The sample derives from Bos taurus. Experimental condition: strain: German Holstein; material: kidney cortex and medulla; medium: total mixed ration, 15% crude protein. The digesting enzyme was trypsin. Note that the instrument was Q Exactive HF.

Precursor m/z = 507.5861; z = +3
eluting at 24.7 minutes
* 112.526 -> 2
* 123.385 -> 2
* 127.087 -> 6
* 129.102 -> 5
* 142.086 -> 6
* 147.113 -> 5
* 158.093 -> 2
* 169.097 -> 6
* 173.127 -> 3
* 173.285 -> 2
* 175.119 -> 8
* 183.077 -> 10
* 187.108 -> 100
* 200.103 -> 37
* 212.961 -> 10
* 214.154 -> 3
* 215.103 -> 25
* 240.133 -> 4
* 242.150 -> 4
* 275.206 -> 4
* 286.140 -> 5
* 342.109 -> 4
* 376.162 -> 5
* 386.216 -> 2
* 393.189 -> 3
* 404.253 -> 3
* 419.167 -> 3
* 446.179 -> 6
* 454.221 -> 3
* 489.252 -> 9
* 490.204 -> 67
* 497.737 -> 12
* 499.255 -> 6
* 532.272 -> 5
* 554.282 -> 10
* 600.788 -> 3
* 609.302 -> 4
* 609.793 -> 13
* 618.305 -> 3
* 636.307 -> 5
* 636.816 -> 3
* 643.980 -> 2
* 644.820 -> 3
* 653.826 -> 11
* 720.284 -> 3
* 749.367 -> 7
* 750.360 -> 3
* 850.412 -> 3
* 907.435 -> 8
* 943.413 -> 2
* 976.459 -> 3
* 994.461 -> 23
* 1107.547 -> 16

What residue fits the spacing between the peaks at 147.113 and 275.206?
Taking the difference yields 128.093, in agreement with lysine (K), residue mass 128.095.

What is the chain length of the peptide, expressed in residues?
Peptide length = 14 residues.

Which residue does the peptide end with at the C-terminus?
Lysine [K].

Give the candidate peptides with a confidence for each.
DVAQLSGTSEEEKK (confident)

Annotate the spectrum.
mz,ion
129.10,y1-H2O
147.11,y1
187.11,a2
200.10,internal-AQ
214.15,internal-QL-CO
215.10,b2
242.15,internal-QL
275.21,y2
286.14,b3
404.25,y3
454.22,y8²⁺
497.74,y9²⁺
554.28,y10²⁺
609.30,y11-H2O²⁺
609.79,y11-NH3²⁺
618.31,y11²⁺
644.82,y12-H2O²⁺
653.83,y12²⁺
749.37,y6
850.41,y7
907.44,y8
976.46,y9-H2O
994.46,y9
1107.55,y10

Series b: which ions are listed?
b2 and b3.

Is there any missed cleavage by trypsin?
1 left uncut: after K13.

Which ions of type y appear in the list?
y1, y2, y3, y6, y7, y8, y9, y10, y11 and y12.

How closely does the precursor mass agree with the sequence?
The expected m/z is 507.5861, making the error -0.1 ppm.